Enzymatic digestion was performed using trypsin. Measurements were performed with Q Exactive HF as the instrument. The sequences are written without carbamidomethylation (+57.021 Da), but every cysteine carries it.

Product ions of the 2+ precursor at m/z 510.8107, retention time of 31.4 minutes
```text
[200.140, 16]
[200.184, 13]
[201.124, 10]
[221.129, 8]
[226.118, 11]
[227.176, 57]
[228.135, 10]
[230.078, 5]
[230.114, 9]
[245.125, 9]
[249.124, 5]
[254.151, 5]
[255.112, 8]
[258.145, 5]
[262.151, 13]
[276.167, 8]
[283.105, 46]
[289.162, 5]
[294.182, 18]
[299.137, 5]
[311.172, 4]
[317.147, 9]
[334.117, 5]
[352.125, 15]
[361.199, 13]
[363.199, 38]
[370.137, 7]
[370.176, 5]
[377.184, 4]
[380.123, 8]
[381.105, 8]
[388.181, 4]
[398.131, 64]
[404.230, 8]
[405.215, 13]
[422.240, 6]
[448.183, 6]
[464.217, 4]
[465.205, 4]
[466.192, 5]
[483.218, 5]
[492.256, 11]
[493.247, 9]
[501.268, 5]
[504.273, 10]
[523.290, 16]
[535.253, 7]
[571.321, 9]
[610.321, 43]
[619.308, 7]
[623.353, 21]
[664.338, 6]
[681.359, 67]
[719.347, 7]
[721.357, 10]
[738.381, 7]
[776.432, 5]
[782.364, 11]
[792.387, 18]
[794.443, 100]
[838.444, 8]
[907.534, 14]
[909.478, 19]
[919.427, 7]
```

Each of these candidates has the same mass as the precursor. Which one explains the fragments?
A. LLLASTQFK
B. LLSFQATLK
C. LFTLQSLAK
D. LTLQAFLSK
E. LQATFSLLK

Choose A, LLLASTQFK.

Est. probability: 99%
Assigned peaks: b2+ at 227.18, y4++ at 262.15, y2+ at 294.18, STQ-H2O internal at 299.14, STQ internal at 317.15, TQF internal at 377.18, ASTQ internal at 388.18, y3-H2O+ at 404.23, y3-NH3+ at 405.22, y3+ at 422.24, STQF internal at 464.22, y4+ at 523.29, y5+ at 610.32, y6-NH3+ at 664.34, y6+ at 681.36, y7-H2O+ at 776.43, y7+ at 794.44, y8+ at 907.53